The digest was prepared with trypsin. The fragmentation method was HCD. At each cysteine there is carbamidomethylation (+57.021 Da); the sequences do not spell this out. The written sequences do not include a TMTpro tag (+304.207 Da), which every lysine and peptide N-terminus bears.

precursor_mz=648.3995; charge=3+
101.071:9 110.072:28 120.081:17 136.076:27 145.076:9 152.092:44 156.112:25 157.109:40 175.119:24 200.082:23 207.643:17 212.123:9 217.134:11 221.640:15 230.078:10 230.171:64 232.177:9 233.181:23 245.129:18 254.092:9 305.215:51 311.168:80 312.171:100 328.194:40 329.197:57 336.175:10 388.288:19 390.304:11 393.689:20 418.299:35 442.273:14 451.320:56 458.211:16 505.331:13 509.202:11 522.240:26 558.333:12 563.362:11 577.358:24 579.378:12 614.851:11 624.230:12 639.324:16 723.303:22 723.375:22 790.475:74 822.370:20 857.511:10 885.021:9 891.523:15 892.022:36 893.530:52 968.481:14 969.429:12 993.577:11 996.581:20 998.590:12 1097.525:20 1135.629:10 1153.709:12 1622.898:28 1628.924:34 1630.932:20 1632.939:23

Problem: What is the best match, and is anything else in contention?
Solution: {"LSSKEPNQK": "secure"}

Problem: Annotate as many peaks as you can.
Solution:
790.475: y4
451.320: y1
305.215: cleaved tag
418.299: b1
577.358: b5++
505.331: b2
1153.709: b5
579.378: y2
390.304: a1
101.071: Q immonium

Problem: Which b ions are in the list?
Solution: b1, b2 and b5.

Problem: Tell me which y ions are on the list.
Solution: y1, y2 and y4.